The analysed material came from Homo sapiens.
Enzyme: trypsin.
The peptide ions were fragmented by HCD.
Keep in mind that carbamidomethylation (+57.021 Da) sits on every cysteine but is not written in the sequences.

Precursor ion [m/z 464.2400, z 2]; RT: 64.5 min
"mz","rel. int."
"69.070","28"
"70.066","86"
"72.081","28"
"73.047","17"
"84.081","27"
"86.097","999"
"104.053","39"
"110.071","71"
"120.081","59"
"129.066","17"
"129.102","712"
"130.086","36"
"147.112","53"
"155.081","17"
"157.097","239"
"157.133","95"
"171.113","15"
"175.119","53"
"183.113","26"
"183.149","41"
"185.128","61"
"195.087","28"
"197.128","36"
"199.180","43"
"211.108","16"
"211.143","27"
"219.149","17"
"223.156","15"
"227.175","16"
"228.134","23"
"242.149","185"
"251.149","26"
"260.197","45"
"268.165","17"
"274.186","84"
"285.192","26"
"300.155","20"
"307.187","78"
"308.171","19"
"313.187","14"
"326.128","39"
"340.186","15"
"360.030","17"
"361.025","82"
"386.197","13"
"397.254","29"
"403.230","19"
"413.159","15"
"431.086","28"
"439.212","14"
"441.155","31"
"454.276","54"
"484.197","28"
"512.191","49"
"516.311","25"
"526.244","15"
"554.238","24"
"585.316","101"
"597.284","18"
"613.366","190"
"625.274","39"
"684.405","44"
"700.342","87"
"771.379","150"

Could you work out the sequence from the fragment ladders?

Given a precursor m/z of 464.2400 and a charge of 2+, the neutral mass equals 926.465 Da.

Take water plus a proton (19.018) as the start and read the y series from the C-terminus:
y1 147.112: +128.094 = K
y2 260.197: +113.085 = L/I
y3 397.254: +137.057 = H
y4 454.276: +57.022 = G
y5 585.316: +131.040 = M
y6 700.342: +115.026 = D
y7 771.379: +71.037 = A
Remaining mass between the last y ion and MH+: 156.09 = a gap that fits R, or G + V (order open)

Reading from the N-terminal end, the b series starts at a proton (1.007):
b? 157.097: +156.090 = a gap that fits R, or G + V (order open)
b? 228.134: +71.037 = A

Together the steps give [gap 156.090]ADMGHLK, with each open stretch written as its mass. L stands for leucine or isoleucine, which have the same mass.

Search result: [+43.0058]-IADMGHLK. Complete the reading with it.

- [+43.0058]-I: calculated 156.090, observed 156.090
The peptide's calculated mass is 926.464 Da.

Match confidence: near certain
Peak identities: 147.112 [y1]; 260.197 [y2]; 397.254 [y3]; 454.276 [y4]; 585.316 [y5]; 700.342 [y6]; 771.379 [y7]; 386.197 [y7^2+]; 157.097 [b1]; 228.134 [b2]; 130.086 [y1-NH3]; 129.102 [a1]; 195.087 [internal-GH]; 223.156 [internal-HL-CO]; 251.149 [internal-HL]; 308.171 [internal-GHL]; 326.128 [internal-MGH]; 439.212 [internal-MGHL]; 441.155 [internal-DMGH]; 84.081 [imm(K-NH3)]; 86.097 [imm(L/I)]; 104.053 [imm(M)]; 110.071 [imm(H)]